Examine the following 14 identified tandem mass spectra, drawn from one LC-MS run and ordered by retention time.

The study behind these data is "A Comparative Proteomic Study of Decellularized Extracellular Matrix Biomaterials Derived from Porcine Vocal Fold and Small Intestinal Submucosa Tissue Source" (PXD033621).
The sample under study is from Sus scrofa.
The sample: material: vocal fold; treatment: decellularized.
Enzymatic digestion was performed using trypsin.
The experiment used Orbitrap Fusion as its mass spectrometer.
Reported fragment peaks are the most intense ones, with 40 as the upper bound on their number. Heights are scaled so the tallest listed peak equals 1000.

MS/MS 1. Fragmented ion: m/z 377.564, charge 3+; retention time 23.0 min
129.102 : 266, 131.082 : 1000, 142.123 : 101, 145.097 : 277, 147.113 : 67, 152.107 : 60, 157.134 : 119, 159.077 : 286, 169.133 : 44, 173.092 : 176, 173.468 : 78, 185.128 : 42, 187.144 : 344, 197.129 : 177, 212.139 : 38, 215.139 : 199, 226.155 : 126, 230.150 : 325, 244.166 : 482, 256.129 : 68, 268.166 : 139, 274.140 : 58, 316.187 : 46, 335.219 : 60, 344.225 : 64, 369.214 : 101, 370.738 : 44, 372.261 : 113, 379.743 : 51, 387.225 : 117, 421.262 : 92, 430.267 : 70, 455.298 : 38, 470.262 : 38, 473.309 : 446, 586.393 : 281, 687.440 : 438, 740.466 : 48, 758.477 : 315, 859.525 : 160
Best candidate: SALTATITKPK (99%)
Calculated mass: 1129.6707 Da
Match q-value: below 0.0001
Precursor neutral mass: 1129.670 Da
Peak annotations:
| m/z | ion |
|---|---|
| 147.11 | y_1 |
| 244.17 | y_2 |
| 372.26 | y_3 |
| 473.31 | y_4 |
| 586.39 | y_5 |
| 687.44 | y_6 |
| 344.23 | y_6++ |
| 758.48 | y_7 |
| 379.74 | y_7++ |
| 859.53 | y_8 |
| 430.27 | y_8++ |
| 159.08 | b_2 |
| 129.10 | y_1-H2O |
| 226.16 | y_2-H2O |
| 455.30 | y_4-H2O |
| 335.22 | y_6-H2O++ |
| 740.47 | y_7-H2O |
| 370.74 | y_7-H2O++ |
| 421.26 | y_8-H2O++ |
| 131.08 | a_2 |
| 145.10 | TA-CO internal |
| 157.13 | AL-CO internal |
| 173.09 | TA internal |
| 185.13 | AL internal |
| 187.14 | LT-CO internal |
| 197.13 | LT-H2O internal |
| 212.14 | TK-H2O internal |
| 215.14 | LT internal |
| 230.15 | TK internal |
| 256.13 | TAT-H2O internal |
| 274.14 | TAT internal |
| 316.19 | TIT internal |
| 387.23 | LTAT internal |

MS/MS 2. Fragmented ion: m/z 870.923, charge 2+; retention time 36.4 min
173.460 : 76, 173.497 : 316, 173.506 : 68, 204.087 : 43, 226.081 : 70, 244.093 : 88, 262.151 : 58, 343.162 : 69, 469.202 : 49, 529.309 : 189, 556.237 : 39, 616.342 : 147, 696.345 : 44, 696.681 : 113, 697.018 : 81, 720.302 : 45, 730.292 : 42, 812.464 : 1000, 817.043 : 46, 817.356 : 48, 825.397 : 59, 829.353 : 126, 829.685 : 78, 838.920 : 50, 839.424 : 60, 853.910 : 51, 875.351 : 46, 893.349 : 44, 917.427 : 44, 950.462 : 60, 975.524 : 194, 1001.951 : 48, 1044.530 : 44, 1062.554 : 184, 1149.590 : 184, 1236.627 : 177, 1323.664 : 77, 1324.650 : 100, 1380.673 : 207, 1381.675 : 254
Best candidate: SSSVGSSSSYPVSPAVSR (99%)
Calculated mass: 1739.8326 Da
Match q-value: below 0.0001
Precursor neutral mass: 1739.831 Da
Peak annotations:
| m/z | ion |
|---|---|
| 262.15 | y_2 |
| 529.31 | y_5 |
| 616.34 | y_6 |
| 812.46 | y_8 |
| 975.52 | y_9 |
| 1062.55 | y_10 |
| 1149.59 | y_11 |
| 1236.63 | y_12 |
| 1323.66 | y_13 |
| 1380.67 | y_14 |
| 244.09 | b_3-H2O |
| 343.16 | b_4-H2O |
| 1381.68 | y_14 13C |

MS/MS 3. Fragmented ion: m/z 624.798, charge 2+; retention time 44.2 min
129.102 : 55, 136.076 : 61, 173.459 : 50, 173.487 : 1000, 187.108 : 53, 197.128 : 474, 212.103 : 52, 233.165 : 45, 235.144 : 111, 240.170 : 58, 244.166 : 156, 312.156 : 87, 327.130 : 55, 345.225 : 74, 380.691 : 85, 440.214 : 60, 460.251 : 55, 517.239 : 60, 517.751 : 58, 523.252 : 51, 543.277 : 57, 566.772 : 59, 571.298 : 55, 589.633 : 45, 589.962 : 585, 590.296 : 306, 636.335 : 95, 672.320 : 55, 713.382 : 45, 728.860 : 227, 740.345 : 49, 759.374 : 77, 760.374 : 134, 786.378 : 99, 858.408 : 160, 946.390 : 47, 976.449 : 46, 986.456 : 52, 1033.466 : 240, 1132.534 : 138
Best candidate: VYQWESPDPK (90%)
Calculated mass: 1247.5823 Da
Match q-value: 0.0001
Precursor neutral mass: 1247.581 Da
Peak annotations:
| m/z | ion |
|---|---|
| 244.17 | y_2 |
| 543.28 | y_5 |
| 672.32 | y_6 |
| 986.46 | y_8 |
| 129.10 | y_1-H2O |
| 235.14 | a_2 |
| 136.08 | immonium Y |

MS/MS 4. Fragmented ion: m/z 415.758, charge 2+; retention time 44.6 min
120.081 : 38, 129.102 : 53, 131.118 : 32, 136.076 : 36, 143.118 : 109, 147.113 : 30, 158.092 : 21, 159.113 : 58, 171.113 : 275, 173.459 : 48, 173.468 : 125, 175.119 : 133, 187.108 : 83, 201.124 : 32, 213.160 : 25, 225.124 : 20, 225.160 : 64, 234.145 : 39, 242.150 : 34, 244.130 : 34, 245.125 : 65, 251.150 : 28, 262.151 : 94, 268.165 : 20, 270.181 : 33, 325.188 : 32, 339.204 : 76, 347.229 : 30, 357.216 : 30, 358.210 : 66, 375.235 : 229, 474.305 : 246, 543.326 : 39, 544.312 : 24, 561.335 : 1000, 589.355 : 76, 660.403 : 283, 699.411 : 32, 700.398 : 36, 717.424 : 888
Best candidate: IGVSVLSR (99%)
Calculated mass: 829.5022 Da
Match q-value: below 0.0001
Precursor neutral mass: 829.501 Da
Peak annotations:
| m/z | ion |
|---|---|
| 175.12 | y_1 |
| 262.15 | y_2 |
| 375.24 | y_3 |
| 474.31 | y_4 |
| 561.34 | y_5 |
| 660.40 | y_6 |
| 717.42 | y_7 |
| 171.11 | b_2 |
| 270.18 | b_3 |
| 357.22 | b_4 |
| 158.09 | y_1-NH3 |
| 245.13 | y_2-NH3 |
| 358.21 | y_3-NH3 |
| 543.33 | y_5-H2O |
| 544.31 | y_5-NH3 |
| 699.41 | y_7-H2O |
| 700.40 | y_7-NH3 |
| 339.20 | b_4-H2O |
| 143.12 | a_2 |
| 159.11 | VS-CO internal |
| 187.11 | VS internal |
| 201.12 | LS internal |
| 213.16 | VL internal |
| 244.13 | GVS internal |

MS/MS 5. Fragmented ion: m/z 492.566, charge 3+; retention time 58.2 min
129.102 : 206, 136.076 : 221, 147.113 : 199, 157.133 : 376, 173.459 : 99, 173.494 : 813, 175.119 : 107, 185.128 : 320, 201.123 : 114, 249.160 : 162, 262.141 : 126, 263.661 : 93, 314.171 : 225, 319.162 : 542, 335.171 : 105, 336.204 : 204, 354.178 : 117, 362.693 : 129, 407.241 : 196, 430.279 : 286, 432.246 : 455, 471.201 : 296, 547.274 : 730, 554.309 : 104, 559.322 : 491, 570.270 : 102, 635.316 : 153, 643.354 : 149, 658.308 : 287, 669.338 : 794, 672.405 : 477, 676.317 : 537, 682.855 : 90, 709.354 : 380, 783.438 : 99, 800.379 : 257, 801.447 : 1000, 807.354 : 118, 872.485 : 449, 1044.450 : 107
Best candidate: VVHAFDMEDLGDK (99%)
Calculated mass: 1474.6762 Da
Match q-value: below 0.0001
Precursor neutral mass: 1474.676 Da
Peak annotations:
| m/z | ion |
|---|---|
| 147.11 | y_1 |
| 262.14 | y_2 |
| 319.16 | y_3 |
| 432.25 | y_4 |
| 547.27 | y_5 |
| 676.32 | y_6 |
| 807.35 | y_7 |
| 336.20 | b_3 |
| 407.24 | b_4 |
| 554.31 | b_5 |
| 669.34 | b_6 |
| 335.17 | b_6++ |
| 800.38 | b_7 |
| 1044.45 | b_9 |
| 129.10 | y_1-H2O |
| 658.31 | y_6-H2O |
| 570.27 | b_10-H2O++ |
| 471.20 | HAFD internal |
Probable second peptide in the scan: LAELEAALR [z=2] - y_1 175.12, b_2 185.13, b_3 314.17, y_4 430.28, y_5 559.32, y_6 672.41, y_7 801.45, y_8 872.49

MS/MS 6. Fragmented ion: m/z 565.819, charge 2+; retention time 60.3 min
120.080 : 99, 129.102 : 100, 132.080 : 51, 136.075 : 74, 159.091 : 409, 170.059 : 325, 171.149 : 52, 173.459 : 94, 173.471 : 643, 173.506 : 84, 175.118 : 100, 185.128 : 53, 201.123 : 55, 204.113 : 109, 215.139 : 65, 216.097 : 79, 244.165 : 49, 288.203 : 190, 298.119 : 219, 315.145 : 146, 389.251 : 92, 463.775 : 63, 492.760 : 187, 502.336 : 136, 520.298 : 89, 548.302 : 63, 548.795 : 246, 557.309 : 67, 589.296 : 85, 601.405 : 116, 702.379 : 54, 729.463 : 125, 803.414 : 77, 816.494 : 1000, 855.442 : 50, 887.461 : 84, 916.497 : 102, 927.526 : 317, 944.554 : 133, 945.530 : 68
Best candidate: WQSQVLTIR (99%)
Calculated mass: 1129.6244 Da
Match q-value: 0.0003
Precursor neutral mass: 1129.623 Da
Peak annotations:
| m/z | ion |
|---|---|
| 175.12 | y_1 |
| 288.20 | y_2 |
| 389.25 | y_3 |
| 502.34 | y_4 |
| 601.41 | y_5 |
| 729.46 | y_6 |
| 816.49 | y_7 |
| 944.55 | y_8 |
| 315.15 | b_2 |
| 927.53 | y_8-NH3 |
| 463.78 | y_8-H2O++ |
| 298.12 | b_2-NH3 |
| 557.31 | p-NH3++ |
| 215.14 | LT internal |
| 216.10 | QS internal |
| 159.09 | immonium W |

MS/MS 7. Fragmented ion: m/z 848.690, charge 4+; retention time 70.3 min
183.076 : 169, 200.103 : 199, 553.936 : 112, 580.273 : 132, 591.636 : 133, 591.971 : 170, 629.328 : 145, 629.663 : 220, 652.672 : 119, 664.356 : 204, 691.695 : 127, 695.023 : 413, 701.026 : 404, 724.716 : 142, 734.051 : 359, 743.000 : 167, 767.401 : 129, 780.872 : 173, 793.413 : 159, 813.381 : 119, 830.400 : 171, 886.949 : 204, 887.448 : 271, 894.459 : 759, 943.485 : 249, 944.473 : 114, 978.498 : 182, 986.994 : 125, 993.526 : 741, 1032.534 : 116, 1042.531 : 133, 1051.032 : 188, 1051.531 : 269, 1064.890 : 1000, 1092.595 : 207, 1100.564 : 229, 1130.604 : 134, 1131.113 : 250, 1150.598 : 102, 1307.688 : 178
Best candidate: AQPPQGAEPQQPQQHHVLISQVVTEQEFLK (90%)
Calculated mass: 3390.7321 Da
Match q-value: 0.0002
Precursor neutral mass: 3390.731 Da
Peak annotations:
| m/z | ion |
|---|---|
| 664.36 | y_5 |
| 793.41 | y_6 |
| 894.46 | y_7 |
| 993.53 | y_8 |
| 1092.60 | y_9 |
| 1307.69 | y_11 |
| 1130.60 | y_19++ |
| 1032.53 | y_27+++ |
| 1064.89 | y_28+++ |
| 200.10 | b_2 |
| 724.72 | b_20+++ |
| 1150.60 | b_21++ |
| 767.40 | b_21+++ |
| 183.08 | b_2-NH3 |
| 580.27 | PPQGAE internal |
| 1131.11 | y_19++ 13C |

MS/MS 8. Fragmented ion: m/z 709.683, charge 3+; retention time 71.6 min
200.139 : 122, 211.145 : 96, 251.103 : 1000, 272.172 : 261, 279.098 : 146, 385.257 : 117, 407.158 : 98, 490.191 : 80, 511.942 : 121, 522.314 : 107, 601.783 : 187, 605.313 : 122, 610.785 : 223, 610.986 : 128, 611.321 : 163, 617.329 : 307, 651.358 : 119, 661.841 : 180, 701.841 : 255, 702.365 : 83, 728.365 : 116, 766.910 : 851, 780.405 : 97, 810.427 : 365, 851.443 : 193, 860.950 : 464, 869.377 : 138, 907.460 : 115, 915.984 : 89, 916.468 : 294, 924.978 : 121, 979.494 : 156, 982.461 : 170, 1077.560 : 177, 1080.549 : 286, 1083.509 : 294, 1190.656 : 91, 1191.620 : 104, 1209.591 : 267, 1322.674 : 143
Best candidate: DYQTSPLLETQAEEHLPR (99%)
Calculated mass: 2126.0280 Da
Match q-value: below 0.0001
Precursor neutral mass: 2126.027 Da
Peak annotations:
| m/z | ion |
|---|---|
| 272.17 | y_2 |
| 385.26 | y_3 |
| 522.31 | y_4 |
| 651.36 | y_5 |
| 780.41 | y_6 |
| 851.44 | y_7 |
| 979.49 | y_8 |
| 1080.55 | y_9 |
| 1209.59 | y_10 |
| 1322.67 | y_11 |
| 661.84 | y_11++ |
| 766.91 | y_13++ |
| 810.43 | y_14++ |
| 860.95 | y_15++ |
| 924.98 | y_16++ |
| 279.10 | b_2 |
| 407.16 | b_3 |
| 916.47 | y_16-NH3++ |
| 490.19 | b_4-H2O |
| 251.10 | a_2 |
| 211.15 | PL internal |

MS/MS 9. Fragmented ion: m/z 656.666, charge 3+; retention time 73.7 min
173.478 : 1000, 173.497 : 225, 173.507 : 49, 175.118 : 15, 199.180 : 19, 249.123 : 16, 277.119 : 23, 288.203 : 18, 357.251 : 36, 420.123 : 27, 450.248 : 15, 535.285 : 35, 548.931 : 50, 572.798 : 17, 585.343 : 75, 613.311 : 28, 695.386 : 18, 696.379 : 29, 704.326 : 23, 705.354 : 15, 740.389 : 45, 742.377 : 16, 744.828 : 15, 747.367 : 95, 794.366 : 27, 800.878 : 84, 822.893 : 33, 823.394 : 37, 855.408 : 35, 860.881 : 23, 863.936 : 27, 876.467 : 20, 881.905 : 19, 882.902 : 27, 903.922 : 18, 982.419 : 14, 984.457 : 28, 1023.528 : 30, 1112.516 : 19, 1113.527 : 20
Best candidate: ILSNESLVQENQYFQR (90%)
Calculated mass: 1966.9749 Da
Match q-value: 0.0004
Precursor neutral mass: 1966.976 Da
Peak annotations:
| m/z | ion |
|---|---|
| 175.12 | y_1 |
| 450.25 | y_3 |
| 613.31 | y_4 |
| 855.41 | y_6 |
| 984.46 | y_7 |
| 1112.52 | y_8 |
| 740.39 | b_7-NH3 |
| 199.18 | a_2 |
| 1113.53 | y_8 13C |

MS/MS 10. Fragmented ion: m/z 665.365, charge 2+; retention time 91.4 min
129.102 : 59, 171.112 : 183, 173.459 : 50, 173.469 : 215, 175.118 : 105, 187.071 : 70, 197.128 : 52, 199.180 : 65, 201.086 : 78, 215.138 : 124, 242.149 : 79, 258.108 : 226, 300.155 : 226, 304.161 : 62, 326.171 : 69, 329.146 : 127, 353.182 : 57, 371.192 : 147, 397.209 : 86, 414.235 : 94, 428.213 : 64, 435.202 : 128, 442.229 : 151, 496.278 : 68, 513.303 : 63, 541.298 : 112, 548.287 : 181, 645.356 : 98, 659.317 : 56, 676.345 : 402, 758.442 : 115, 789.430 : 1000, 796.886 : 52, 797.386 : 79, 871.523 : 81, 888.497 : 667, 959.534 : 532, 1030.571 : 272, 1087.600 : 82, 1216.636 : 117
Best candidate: LGEAAVLQIMER (99%)
Calculated mass: 1328.7122 Da
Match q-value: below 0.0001
Precursor neutral mass: 1328.715 Da
Peak annotations:
| m/z | ion |
|---|---|
| 175.12 | y_1 |
| 304.16 | y_2 |
| 435.20 | y_3 |
| 548.29 | y_4 |
| 676.35 | y_5 |
| 789.43 | y_6 |
| 888.50 | y_7 |
| 959.53 | y_8 |
| 1030.57 | y_9 |
| 1216.64 | y_11 |
| 171.11 | b_2 |
| 300.16 | b_3 |
| 371.19 | b_4 |
| 442.23 | b_5 |
| 541.30 | b_6 |
| 659.32 | y_5-NH3 |
| 353.18 | b_4-H2O |
| 414.24 | a_5 |
| 513.30 | a_6 |
| 187.07 | GE internal |
| 201.09 | EA internal |
| 242.15 | LQ internal |
| 258.11 | GEA internal |
| 329.15 | GEAA internal |

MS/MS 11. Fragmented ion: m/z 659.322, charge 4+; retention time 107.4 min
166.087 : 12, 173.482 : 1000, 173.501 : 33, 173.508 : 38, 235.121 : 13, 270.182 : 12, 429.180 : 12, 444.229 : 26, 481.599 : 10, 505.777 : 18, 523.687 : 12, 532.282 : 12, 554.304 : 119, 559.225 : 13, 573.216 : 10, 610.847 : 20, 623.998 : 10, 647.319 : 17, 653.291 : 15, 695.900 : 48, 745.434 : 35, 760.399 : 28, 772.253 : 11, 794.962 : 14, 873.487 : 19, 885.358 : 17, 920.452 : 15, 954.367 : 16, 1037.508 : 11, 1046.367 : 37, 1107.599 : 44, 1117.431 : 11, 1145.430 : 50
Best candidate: SC(+58.01)EEHQLC(+58.01)VVAVLPHILDTGAAGR (99%)
Calculated mass: 2633.2578 Da
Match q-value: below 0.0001
Precursor neutral mass: 2633.259 Da
Peak annotations:
| m/z | ion |
|---|---|
| 532.28 | y_6 |
| 647.32 | y_7 |
| 760.40 | y_8 |
| 873.49 | y_9 |
| 505.78 | y_10++ |
| 1107.60 | y_11 |
| 554.30 | y_11++ |
| 610.85 | y_12++ |
| 695.90 | y_14++ |
| 745.43 | y_15++ |
| 794.96 | y_16++ |
| 772.25 | b_6 |
| 885.36 | b_7 |
| 1046.37 | b_8 |
| 523.69 | b_8++ |
| 1145.43 | b_9 |
| 573.22 | b_9++ |
| 270.18 | VVA internal |

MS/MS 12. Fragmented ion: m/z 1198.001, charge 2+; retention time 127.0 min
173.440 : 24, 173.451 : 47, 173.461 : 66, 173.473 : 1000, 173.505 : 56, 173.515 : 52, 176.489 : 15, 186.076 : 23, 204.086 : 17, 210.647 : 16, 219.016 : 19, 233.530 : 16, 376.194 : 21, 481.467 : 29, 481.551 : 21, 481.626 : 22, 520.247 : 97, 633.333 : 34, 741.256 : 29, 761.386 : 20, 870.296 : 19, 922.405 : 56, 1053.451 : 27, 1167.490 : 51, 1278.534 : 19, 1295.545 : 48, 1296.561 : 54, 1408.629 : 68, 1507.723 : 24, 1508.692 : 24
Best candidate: EGYC(+58.01)FTEVLQNMC(+58.01)QIGSSNR (99%)
Calculated mass: 2393.9926 Da
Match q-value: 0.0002
Precursor neutral mass: 2393.987 Da
Peak annotations:
| m/z | ion |
|---|---|
| 376.19 | y_3 |
| 520.25 | y_5 |
| 633.33 | y_6 |
| 761.39 | y_7 |
| 922.41 | y_8 |
| 1053.45 | y_9 |
| 1167.49 | y_10 |
| 1295.55 | y_11 |
| 1408.63 | y_12 |
| 741.26 | b_6-H2O |
| 870.30 | b_7-H2O |

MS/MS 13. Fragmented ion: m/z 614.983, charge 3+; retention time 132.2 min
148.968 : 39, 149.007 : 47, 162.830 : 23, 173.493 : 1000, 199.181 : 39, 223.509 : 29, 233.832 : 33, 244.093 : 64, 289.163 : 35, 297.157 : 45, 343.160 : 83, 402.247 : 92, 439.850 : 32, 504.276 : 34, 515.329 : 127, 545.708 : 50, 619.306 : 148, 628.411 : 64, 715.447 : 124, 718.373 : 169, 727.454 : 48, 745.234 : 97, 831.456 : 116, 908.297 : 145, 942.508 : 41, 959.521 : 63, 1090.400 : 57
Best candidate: GDAVVGAWQQLVDDTLR (90%)
Calculated mass: 1841.9272 Da
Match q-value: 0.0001
Precursor neutral mass: 1841.927 Da
Peak annotations:
| m/z | ion |
|---|---|
| 504.28 | y_4 |
| 619.31 | y_5 |
| 718.37 | y_6 |
| 831.46 | y_7 |
| 959.52 | y_8 |
| 244.09 | b_3 |
| 343.16 | b_4 |

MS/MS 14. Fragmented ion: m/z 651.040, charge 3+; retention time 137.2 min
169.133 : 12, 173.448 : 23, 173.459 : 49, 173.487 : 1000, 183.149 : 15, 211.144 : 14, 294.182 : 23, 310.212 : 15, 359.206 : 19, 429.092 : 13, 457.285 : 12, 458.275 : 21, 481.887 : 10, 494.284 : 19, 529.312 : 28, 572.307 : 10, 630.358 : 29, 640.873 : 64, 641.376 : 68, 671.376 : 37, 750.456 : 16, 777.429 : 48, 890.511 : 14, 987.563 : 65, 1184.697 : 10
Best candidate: VDPVLFPPVPLFTAVPSR (90%)
Calculated mass: 1950.0979 Da
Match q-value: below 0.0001
Precursor neutral mass: 1950.098 Da
Peak annotations:
| m/z | ion |
|---|---|
| 359.21 | y_3 |
| 458.28 | y_4 |
| 529.31 | y_5 |
| 630.36 | y_6 |
| 777.43 | y_7 |
| 890.51 | y_8 |
| 987.56 | y_9 |
| 494.28 | y_9++ |
| 640.87 | y_12++ |
| 671.38 | b_6 |
| 294.18 | PPV internal |
| 310.21 | PVL internal |
| 457.29 | PVLF internal |
| 641.38 | y_12++ 13C |